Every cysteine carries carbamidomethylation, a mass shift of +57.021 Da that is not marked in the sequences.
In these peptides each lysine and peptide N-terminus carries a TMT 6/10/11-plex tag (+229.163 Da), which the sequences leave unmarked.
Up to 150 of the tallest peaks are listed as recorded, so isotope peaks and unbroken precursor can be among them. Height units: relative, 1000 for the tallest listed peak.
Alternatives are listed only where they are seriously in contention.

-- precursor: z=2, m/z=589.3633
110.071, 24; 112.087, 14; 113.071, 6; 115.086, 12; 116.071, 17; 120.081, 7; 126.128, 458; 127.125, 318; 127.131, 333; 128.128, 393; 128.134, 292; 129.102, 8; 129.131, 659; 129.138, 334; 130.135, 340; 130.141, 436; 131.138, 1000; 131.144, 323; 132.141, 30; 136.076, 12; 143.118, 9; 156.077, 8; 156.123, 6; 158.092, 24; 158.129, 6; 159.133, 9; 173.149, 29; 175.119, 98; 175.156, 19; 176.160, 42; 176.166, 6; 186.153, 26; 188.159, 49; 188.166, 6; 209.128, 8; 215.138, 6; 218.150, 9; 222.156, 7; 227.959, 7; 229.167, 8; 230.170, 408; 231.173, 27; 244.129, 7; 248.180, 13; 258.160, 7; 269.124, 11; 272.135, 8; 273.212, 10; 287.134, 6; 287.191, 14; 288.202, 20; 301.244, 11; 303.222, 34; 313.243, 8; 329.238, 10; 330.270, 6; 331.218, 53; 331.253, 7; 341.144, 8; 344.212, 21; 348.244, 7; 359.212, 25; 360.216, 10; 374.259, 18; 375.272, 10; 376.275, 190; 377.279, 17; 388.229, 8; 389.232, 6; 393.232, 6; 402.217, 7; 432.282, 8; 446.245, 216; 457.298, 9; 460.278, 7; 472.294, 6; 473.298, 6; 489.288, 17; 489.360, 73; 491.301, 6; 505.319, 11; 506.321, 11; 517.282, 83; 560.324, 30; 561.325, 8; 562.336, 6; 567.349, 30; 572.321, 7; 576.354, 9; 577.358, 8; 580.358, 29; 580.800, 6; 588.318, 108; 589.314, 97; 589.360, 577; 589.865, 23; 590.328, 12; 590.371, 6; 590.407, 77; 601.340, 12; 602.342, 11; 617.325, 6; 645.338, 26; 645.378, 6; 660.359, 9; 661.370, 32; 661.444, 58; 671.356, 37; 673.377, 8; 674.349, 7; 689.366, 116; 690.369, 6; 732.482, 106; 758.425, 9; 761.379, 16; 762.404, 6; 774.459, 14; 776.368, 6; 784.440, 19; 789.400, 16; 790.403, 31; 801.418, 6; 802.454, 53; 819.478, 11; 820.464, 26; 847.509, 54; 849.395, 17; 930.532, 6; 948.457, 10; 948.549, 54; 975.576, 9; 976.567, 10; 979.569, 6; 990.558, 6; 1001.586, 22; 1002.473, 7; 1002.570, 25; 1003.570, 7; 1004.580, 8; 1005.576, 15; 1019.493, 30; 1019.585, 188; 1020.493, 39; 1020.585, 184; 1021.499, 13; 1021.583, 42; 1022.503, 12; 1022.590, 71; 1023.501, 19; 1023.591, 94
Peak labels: 126.128 reporter ion, 127.125 reporter ion, 127.131 reporter ion, 128.128 reporter ion, 128.134 reporter ion, 129.131 reporter ion, 129.138 reporter ion, 130.135 reporter ion, 130.141 reporter ion, 131.138 reporter ion, 131.144 reporter ion, 132.141 reporter ion isotope, 230.170 cleaved tag, 231.173 cleaved tag isotope, 244.129 AAT internal, 303.222 a1, 331.218 b1, 376.275 y1, 377.279 y1 isotope, 446.245 b2, 489.288 a3, 489.360 y2, 517.282 b3, 580.358 prec-H2O(2+), 589.360 prec(2+), 589.865 prec(2+) isotope, 590.371 prec(2+) 2nd isotope, 661.370 a5, 661.444 y4, 671.356 b5-H2O, 689.366 b5, 690.369 b5 isotope, 732.482 y5, 774.459 a6, 784.440 b6-H2O, 802.454 b6, 847.509 y6
Sequence: TDAATLK
Chance of being right: 0.95
PTMs: only the fixed ones
Elemental formula: C46[13C]8H94N10[15N]2O16
Calculated mass: 1176.7120 Da
Error: +0.1 ppm
Matched intensity: 76%
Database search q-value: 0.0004
Precursor neutral mass: 1176.712 Da
Order not fixed by the main ion series: A4-T5

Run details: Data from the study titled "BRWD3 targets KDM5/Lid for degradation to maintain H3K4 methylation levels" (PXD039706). This one is from Drosophila melanogaster. Experimental condition: material: embryos; time: 18-24 h after egg laying; extract: anti-HA immunoprecipitation; mixed conditions: BRWD3-HA IP and Oregon-R control IP, 3 replicates each. For digestion, trypsin was used. Measured on Orbitrap Fusion (HCD).